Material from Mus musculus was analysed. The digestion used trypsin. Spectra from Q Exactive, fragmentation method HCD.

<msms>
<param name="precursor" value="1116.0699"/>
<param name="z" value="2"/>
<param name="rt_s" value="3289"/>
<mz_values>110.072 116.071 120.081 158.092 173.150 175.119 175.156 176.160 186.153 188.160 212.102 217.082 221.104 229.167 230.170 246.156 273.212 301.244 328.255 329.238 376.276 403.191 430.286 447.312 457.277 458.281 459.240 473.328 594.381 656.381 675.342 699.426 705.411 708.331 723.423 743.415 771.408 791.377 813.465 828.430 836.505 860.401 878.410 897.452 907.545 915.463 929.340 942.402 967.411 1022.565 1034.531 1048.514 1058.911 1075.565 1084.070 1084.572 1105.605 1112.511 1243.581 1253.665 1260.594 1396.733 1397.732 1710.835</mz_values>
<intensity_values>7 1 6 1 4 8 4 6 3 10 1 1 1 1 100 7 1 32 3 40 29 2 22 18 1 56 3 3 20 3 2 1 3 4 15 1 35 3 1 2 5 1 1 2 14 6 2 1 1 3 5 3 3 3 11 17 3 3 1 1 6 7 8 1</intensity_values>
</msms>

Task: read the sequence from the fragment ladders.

The uncharged mass of the precursor at m/z 1116.0699 (2+) is 2230.125 Da.

Reading the y ions from the C-terminus, with water plus a proton (19.018) as the start:
y1 376.276: +357.258 = K(+229.16)
y2 447.312: +71.036 = A
y3 594.381: +147.069 = F
y4 723.423: +129.042 = E
y5 836.505: +113.082 = L/I
y6 907.545: +71.040 = A
y7 1022.565: +115.020 = D
What is left from the last y ion to MH+: 1208.57 = a gap of unknown composition

Start at 1.007 (a proton) and follow the b series from the N-terminus:
b1 329.238: +328.231 = V with the terminal +229.16
b2 458.281: +129.043 = E
b4 656.381: +198.100 = a gap that fits P + T (order open)
b5 771.408: +115.027 = D
b6 828.430: +57.022 = G
b7 915.463: +87.033 = S

Across the two ladders, b 915.463 to the complement of y 1022.565: 294.11 = a gap that fits F + M(+15.99), or M + Y (order open)

From these steps alone: (+229.16)-VE[gap 198.100]DGS[gap 294.11]DALEFAK(+229.16). Mass does not tell L from I, so L stands for either.

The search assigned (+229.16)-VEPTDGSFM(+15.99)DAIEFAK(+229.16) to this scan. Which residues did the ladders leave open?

Gap 198.100 -> PT (198.100)
Gap 294.11 -> FM(+15.99) (294.104)
Total: 2230.123 Da calculated, 2230.125 Da from the precursor.

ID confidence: 99%
Peaks accounted for: 120.081 imm(F), 217.082 int TD, 230.170 intact tag, 301.244 a1, 329.238 b1, 376.276 y1, 430.286 a2, 447.312 y2, 458.281 b2, 594.381 y3, 656.381 b4, 705.411 y4-H2O, 723.423 y4, 743.415 a5, 771.408 b5, 828.430 b6, 836.505 y5, 897.452 b7-H2O, 907.545 y6, 915.463 b7, 1022.565 y7, 1084.070 p-CH4SO²⁺, 1084.572 p-CH4SO²⁺ isotope, 1105.605 y8-CH4SO, 1260.594 b10-CH4SO, 1396.733 y11-CH4SO, 1397.732 y11-CH4SO isotope